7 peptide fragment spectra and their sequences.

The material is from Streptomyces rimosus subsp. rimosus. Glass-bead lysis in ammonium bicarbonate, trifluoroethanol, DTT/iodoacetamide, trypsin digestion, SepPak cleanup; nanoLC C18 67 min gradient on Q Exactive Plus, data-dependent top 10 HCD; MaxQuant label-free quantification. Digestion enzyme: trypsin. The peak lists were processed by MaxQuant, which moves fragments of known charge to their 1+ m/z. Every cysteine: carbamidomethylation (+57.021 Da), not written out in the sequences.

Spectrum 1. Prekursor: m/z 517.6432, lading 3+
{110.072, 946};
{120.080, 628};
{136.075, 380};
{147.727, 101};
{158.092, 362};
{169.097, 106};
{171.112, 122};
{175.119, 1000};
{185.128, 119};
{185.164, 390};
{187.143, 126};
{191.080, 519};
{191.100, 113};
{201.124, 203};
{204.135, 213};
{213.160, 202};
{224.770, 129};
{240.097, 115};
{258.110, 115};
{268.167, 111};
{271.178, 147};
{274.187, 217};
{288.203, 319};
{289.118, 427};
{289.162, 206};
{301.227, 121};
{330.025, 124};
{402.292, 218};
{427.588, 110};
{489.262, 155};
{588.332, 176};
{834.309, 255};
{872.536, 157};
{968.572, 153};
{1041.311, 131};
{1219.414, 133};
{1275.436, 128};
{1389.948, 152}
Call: VIAADLPLGLVVADGK, 90%
Modifications: none; Calculated mass: 1549.9079 Da; Intensity explained: 14%; Taxon: Streptomyces rimosus
Labelled peaks: 204.14 (y2+) | 489.26 (y5+) | 588.33 (y6+) | 968.57 (y10+) | 213.16 (b2+) | 185.16 (a2+)

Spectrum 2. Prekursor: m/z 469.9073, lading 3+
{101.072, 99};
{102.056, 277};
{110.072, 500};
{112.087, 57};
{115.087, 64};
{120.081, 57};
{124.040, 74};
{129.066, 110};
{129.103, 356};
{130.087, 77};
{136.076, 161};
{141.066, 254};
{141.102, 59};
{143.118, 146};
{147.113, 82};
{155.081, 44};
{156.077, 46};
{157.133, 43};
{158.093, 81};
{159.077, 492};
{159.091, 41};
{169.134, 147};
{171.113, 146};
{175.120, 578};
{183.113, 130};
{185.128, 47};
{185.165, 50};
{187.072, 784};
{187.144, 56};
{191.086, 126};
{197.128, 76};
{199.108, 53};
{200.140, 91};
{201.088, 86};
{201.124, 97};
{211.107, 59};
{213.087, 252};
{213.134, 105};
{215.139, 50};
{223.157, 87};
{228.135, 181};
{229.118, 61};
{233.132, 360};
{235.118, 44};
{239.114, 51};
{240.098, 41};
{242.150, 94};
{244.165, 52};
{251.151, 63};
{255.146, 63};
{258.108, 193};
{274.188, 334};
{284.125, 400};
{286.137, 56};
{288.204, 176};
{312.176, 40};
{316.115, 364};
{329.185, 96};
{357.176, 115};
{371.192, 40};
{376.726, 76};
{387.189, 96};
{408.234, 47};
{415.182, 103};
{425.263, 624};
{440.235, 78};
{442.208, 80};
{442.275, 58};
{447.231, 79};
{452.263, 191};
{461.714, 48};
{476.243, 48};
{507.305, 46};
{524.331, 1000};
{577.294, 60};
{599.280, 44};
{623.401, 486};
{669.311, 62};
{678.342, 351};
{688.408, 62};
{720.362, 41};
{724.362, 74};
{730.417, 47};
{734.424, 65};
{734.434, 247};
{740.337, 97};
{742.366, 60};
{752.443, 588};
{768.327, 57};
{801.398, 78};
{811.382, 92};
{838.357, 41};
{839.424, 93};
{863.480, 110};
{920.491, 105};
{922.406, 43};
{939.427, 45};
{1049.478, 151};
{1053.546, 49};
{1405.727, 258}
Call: LNIQQAANDQHR, 90%
Modifications: none; Calculated mass: 1406.7015 Da; Intensity explained: 15%; Taxon: Streptomyces rimosus
Labelled peaks: 175.12 (y1+) | 312.18 (y2+) | 440.24 (y3+) | 669.31 (y5+) | 740.34 (y6+) | 811.38 (y7+) | 939.43 (y8+) | 228.14 (b2+) | 158.09 (y1-NH3+) | 922.41 (y8-NH3+) | 461.71 (y8-NH3++) | 1049.48 (y9-H2O+) | 211.11 (b2-NH3+) | 200.14 (a2+) | 101.07 (imm. Q) | 110.07 (imm. H) | 112.09 (imm. R-NH3)

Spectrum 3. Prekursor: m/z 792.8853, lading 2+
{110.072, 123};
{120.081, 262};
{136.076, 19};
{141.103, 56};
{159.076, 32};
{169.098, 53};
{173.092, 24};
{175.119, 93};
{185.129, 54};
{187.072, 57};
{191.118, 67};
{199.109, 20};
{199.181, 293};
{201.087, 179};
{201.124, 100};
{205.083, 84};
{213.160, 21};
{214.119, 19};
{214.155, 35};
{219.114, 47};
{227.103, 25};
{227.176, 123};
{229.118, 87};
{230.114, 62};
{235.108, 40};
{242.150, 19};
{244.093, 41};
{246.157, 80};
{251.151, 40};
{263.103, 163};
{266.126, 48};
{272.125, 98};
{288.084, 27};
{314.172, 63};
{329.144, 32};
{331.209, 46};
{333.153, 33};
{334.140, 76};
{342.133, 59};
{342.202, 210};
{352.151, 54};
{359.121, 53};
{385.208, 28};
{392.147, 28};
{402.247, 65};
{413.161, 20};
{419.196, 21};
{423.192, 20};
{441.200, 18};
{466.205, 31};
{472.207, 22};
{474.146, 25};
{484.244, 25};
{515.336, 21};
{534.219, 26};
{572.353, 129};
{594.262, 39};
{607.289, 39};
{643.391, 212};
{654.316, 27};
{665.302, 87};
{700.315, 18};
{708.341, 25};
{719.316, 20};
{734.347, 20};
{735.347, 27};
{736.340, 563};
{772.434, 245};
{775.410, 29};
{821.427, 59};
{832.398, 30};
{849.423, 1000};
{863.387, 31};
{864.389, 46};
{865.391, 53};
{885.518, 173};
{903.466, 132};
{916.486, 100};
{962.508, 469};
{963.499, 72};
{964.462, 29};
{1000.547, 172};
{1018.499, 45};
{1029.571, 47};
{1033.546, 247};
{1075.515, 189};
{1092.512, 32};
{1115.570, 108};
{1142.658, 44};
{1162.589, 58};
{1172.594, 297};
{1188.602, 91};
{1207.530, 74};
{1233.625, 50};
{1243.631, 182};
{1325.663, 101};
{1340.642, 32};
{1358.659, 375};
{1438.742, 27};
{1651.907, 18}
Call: HQAEQAALIAEAFDA, 99%
Modifications: none; Calculated mass: 1583.7580 Da; Intensity explained: 39%; Taxon: Streptomyces rimosus
Labelled peaks: 205.08 (y2+) | 352.15 (y3+) | 423.19 (y4+) | 266.13 (b2+) | 466.21 (b4+) | 594.26 (b5+) | 665.30 (b6+) | 736.34 (b7+) | 849.42 (b8+) | 962.51 (b9+) | 1033.55 (b10+) | 1162.59 (b11+) | 1233.63 (b12+) | 187.07 (y2-H2O+) | 334.14 (y3-H2O+) | 534.22 (y5-H2O+) | 719.32 (b7-NH3+) | 832.40 (b8-NH3+) | 708.34 (a7+) | 821.43 (a8+) | 272.13 (AEA internal) | 314.17 (IAE internal) | 329.14 (QAE internal) | 385.21 (IAEA internal) | 419.20 (AEAF internal) | 110.07 (imm. H) | 120.08 (imm. F)

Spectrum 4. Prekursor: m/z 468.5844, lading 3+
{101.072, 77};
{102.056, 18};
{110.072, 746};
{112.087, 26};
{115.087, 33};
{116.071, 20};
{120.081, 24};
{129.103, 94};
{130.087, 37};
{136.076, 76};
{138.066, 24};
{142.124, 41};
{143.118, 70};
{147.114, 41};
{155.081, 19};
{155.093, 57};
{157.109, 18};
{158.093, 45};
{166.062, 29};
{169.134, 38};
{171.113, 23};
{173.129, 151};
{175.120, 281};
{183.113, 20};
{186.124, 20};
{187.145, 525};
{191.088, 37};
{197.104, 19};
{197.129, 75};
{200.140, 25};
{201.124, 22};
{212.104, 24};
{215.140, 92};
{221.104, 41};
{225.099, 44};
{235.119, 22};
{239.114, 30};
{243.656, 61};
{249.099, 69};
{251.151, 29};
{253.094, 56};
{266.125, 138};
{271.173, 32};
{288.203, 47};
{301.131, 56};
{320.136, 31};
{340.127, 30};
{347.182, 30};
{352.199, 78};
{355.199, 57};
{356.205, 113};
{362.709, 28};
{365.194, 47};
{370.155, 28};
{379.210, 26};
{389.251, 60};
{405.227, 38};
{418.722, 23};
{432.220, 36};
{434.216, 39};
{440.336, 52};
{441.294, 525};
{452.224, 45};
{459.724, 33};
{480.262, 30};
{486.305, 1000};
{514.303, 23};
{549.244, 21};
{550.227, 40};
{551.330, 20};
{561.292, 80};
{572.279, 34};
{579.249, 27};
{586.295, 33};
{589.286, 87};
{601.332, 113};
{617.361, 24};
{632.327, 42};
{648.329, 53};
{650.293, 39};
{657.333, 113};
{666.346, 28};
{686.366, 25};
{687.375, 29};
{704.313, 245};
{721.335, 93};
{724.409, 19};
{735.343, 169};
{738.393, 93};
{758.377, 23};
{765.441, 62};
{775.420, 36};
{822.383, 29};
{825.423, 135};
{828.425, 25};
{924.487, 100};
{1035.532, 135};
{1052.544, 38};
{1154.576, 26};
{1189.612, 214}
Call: TLHQVSHDPTLR, 99%
Modifications: none; Calculated mass: 1402.7317 Da; Intensity explained: 56%; Taxon: Streptomyces rimosus
Labelled peaks: 175.12 (y1+) | 288.20 (y2+) | 389.25 (y3+) | 486.31 (y4+) | 243.66 (y4++) | 601.33 (y5+) | 738.39 (y6+) | 825.42 (y7+) | 924.49 (y8+) | 1052.54 (y9+) | 1189.61 (y10+) | 215.14 (b2+) | 352.20 (b3+) | 480.26 (b4+) | 459.72 (b8++) | 157.11 (y1-H2O+) | 158.09 (y1-NH3+) | 271.17 (y2-NH3+) | 186.12 (y3-H2O++) | 1035.53 (y9-NH3+) | 197.13 (b2-H2O+) | 187.15 (a2+) | 197.10 (SH-CO internal) | 225.10 (SH internal) | 251.15 (LH internal) | 253.09 (HD internal) | 266.13 (HQ internal) | 340.13 (SHD internal) | 365.19 (HQV internal) | 379.21 (LHQ internal) | 452.22 (HQVS internal) | 101.07 (imm. Q) | 110.07 (imm. H) | 112.09 (imm. R-NH3)

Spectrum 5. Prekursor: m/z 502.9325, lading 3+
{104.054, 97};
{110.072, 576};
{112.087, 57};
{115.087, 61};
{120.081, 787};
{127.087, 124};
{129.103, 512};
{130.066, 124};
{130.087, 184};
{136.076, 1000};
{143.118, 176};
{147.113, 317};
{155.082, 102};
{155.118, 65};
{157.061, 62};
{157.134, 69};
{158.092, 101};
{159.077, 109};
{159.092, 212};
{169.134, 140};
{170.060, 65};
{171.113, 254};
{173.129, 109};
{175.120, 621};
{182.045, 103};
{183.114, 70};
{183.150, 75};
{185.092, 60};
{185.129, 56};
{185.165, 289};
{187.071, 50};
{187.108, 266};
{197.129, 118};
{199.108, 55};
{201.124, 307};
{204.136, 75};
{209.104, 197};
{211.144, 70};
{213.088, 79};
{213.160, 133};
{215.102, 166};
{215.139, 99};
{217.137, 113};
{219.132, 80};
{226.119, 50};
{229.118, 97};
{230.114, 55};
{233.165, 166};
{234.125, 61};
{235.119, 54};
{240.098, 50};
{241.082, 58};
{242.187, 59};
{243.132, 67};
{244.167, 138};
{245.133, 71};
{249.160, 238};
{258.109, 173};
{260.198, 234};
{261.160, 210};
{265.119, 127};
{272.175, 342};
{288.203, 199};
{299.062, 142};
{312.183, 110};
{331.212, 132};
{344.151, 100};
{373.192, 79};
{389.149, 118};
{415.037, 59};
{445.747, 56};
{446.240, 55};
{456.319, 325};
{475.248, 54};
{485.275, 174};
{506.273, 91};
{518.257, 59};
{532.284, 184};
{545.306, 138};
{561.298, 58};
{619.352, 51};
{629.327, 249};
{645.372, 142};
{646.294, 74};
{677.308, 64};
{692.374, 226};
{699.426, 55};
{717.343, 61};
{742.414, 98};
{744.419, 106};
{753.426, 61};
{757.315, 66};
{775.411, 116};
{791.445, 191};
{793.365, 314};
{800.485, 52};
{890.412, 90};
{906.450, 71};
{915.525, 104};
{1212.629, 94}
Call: LYEWDTKDPVLK, 90%
Modifications: none; Calculated mass: 1505.7766 Da; Intensity explained: 22%; Taxon: Streptomyces rimosus
Labelled peaks: 147.11 (y1+) | 260.20 (y2+) | 456.32 (y4+) | 800.49 (y7+) | 915.53 (y8+) | 129.10 (y1-H2O+) | 130.09 (y1-NH3+) | 242.19 (y2-H2O+) | 1212.63 (y10-H2O+) | 249.16 (a2+) | 136.08 (imm. Y) | 159.09 (imm. W)

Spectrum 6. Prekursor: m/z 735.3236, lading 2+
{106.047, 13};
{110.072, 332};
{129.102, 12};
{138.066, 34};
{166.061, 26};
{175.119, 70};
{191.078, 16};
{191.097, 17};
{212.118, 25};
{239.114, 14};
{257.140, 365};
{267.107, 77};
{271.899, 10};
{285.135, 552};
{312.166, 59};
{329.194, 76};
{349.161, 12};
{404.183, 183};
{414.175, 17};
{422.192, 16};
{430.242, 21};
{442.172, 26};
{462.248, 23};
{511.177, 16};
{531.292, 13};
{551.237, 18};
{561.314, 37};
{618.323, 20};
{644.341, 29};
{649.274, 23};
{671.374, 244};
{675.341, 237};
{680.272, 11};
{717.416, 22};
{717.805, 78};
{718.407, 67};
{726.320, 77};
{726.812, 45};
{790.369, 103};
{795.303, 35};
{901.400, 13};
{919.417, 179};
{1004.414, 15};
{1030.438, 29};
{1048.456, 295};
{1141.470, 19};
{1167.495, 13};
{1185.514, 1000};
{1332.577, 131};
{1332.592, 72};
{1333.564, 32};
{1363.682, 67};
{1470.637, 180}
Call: HFHEEDGSTTPGR, 99%
Modifications: none; Calculated mass: 1468.6331 Da; Intensity explained: 79%; Taxon: Streptomyces rimosus
Labelled peaks: 175.12 (y1+) | 329.19 (y3+) | 430.24 (y4+) | 531.29 (y5+) | 618.32 (y6+) | 675.34 (y7+) | 790.37 (y8+) | 919.42 (y9+) | 1048.46 (y10+) | 1185.51 (y11+) | 1332.58 (y12+) | 285.14 (b2+) | 422.19 (b3+) | 551.24 (b4+) | 680.27 (b5+) | 795.30 (b6+) | 312.17 (y3-NH3+) | 901.40 (y9-H2O+) | 1030.44 (y10-H2O+) | 1167.50 (y11-H2O+) | 404.18 (b3-H2O+) | 257.14 (a2+) | 726.32 (precursor-H2O++) | 726.81 (precursor-NH3++) | 239.11 (HE-CO internal) | 267.11 (HE internal) | 414.18 (FHE internal) | 511.18 (HEED internal) | 110.07 (imm. H)

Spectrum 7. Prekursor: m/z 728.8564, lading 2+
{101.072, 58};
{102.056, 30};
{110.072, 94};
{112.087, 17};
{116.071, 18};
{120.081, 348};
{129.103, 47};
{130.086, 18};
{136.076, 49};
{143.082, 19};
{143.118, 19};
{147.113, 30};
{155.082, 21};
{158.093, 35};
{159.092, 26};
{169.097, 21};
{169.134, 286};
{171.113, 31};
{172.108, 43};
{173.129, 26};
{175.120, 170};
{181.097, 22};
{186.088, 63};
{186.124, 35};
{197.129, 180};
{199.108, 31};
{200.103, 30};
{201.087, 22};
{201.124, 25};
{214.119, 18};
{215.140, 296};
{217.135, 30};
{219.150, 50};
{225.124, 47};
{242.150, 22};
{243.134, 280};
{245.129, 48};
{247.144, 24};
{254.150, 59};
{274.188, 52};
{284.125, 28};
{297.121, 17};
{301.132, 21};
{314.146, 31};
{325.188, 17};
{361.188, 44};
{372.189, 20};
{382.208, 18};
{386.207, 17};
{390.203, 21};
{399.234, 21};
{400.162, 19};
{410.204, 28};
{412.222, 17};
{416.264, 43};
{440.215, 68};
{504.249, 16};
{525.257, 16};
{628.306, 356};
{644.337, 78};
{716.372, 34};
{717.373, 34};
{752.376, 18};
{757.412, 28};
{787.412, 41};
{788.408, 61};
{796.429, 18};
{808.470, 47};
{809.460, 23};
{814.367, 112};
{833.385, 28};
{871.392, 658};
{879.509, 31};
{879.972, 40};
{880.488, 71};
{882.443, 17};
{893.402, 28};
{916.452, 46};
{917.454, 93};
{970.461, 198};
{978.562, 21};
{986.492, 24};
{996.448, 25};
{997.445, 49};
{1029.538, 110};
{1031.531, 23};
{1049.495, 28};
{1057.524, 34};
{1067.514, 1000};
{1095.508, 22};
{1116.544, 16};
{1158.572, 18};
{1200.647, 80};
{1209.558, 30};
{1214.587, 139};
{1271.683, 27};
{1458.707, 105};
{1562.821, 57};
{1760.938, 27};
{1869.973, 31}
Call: ELFPVGGEPSGPDR, 99%
Modifications: none; Calculated mass: 1455.6994 Da; Intensity explained: 63%; Taxon: Streptomyces rimosus
Labelled peaks: 175.12 (y1+) | 628.31 (y6+) | 814.37 (y8+) | 871.39 (y9+) | 970.46 (y10+) | 1067.51 (y11+) | 1214.59 (y12+) | 243.13 (b2+) | 390.20 (b3+) | 158.09 (y1-NH3+) | 1049.50 (y11-H2O+) | 525.26 (y11-H2O++) | 225.12 (b2-H2O+) | 372.19 (b3-H2O+) | 102.06 (a1+) | 215.14 (a2+) | 155.08 (GP internal) | 169.13 (PV-CO internal) | 197.13 (PV internal) | 214.12 (VGG internal) | 217.14 (FP-CO internal) | 245.13 (FP internal) | 254.15 (PVG internal) | 284.13 (GEP internal) | 440.22 (PVGGE internal) | 112.09 (imm. R-NH3) | 120.08 (imm. F)